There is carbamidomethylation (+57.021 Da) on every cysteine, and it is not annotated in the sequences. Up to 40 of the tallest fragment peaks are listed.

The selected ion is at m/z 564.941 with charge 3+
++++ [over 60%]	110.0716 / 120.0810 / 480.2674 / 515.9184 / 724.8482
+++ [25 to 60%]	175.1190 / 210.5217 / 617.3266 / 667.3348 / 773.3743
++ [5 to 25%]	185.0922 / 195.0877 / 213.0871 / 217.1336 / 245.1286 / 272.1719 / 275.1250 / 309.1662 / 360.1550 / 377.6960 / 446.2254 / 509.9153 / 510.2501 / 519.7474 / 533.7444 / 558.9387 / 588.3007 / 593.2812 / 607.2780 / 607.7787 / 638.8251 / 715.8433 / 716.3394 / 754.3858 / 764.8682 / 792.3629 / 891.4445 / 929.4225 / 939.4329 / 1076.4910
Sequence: FPDGTNGLHHHPAHR
Match confidence: 0.99
Modifications: none
Theoretical neutral mass: 1691.8029 Da
From protein: Cbp/p300-interacting transactivator 2 (CITED2, Q99967)
Protein positions: 13-27
Organism: Homo sapiens
Stretches of unproven order: N6-L8, P12-H14
Fragment assignments:
m/z 110.07: imm H
m/z 120.08: imm F
m/z 175.12: y1
m/z 185.09: PD-CO internal
m/z 213.09: PD internal
m/z 217.13: a2
m/z 245.13: b2
m/z 275.13: HH internal
m/z 309.17: y5^2
m/z 360.16: b3
m/z 377.70: y6^2
m/z 446.23: y7^2
m/z 480.27: y4
m/z 515.92: y14^3
m/z 558.94: precursor-H2O^3
m/z 588.30: y10^2
m/z 607.28: b11^2
m/z 607.78: b11^2 M+1
m/z 617.33: y5
m/z 638.83: y11^2
m/z 667.33: y12^2
m/z 715.84: y13-H2O^2
m/z 716.34: y13-NH3^2
m/z 724.85: y13^2
m/z 754.39: y6
m/z 764.87: y14-NH3^2
m/z 773.37: y14^2
m/z 891.44: y7
m/z 939.43: b9
m/z 1076.49: b10

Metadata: The sample is from Homo sapiens. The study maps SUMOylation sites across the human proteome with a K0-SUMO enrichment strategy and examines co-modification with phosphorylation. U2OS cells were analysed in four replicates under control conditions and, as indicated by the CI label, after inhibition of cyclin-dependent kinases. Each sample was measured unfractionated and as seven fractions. The sample: strain: U2OS; material: cells; extract: SUMO-modified peptides enriched; method: Q Exactive HF, unfractionated; fraction: unfractionated. The sample was digested using trypsin. Peptides were fragmented with HCD.